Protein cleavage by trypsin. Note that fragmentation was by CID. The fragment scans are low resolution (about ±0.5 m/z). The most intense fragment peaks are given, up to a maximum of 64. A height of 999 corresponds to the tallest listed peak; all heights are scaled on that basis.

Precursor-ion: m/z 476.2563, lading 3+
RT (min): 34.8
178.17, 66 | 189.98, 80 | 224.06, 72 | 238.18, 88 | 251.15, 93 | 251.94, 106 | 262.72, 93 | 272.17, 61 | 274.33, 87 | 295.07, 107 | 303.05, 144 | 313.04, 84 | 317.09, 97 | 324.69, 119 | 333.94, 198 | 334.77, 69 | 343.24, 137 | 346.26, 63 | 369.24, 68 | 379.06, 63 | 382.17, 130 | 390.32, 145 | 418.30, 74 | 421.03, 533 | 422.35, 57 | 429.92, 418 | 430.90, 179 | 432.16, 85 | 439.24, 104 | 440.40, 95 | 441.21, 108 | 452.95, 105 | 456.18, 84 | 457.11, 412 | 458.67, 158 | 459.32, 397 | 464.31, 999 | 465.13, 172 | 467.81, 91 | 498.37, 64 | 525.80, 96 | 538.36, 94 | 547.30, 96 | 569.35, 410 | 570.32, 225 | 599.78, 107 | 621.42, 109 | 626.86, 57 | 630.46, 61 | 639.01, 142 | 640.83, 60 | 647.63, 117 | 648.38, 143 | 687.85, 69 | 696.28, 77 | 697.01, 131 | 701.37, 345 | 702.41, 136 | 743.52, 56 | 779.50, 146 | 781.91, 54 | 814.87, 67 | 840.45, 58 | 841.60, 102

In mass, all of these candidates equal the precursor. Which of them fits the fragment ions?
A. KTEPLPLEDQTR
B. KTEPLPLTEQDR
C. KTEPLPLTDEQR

C fits best. Match counts for b and y ions: 10 for A, 14 for B and 16 for C.

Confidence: 0.99
Assignments: 274.33: y4++, 303.05: y2, 324.69: y5++ or b6-H2O++, 333.94: b6++, 390.32: b7++, 429.92: y7++, 432.16: y3, 439.24: b4-NH3, 456.18: b4, 498.37: b9++, 547.30: y4, 569.35: b5, 599.78: y10++, 626.86: b11++, 640.83: y11-H2O++, 648.38: y5, 779.50: b7, 840.45: y7-H2O